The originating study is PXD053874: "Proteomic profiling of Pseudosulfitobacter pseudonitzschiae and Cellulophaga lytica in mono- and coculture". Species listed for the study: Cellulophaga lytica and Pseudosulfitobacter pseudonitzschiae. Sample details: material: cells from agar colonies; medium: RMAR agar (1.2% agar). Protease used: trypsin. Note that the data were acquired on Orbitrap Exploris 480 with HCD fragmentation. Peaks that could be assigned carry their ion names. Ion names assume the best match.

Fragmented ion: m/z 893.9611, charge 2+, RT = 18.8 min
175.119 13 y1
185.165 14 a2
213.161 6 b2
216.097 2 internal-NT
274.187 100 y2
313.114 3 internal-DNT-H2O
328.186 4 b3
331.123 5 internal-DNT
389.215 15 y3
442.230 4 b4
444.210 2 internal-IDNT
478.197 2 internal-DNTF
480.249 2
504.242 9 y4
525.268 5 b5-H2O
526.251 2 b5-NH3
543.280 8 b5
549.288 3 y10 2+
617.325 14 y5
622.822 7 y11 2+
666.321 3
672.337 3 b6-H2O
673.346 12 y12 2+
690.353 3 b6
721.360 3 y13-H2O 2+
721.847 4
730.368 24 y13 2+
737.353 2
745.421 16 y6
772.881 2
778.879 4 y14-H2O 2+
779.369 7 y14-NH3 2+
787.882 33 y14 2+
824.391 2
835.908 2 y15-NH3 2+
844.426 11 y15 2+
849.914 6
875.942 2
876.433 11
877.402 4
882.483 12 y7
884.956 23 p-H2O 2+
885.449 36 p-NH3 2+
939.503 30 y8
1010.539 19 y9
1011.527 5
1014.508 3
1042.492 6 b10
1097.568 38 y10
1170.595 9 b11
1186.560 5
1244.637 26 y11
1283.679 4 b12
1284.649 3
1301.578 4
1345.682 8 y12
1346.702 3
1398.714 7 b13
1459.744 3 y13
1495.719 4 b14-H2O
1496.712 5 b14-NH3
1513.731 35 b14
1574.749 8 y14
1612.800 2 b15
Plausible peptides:
1. VIDNTFSAGHKIDDVR | firm, 99%
Modified residues: none; Chemical formula: C77H123N23O26; Monoisotopic mass: 1785.9010 Da; Mass error: +3.7 ppm; Bonds covered: 15 of 15; Protein's organism: Cellulophaga lytica; Observed mass: 1785.908 Da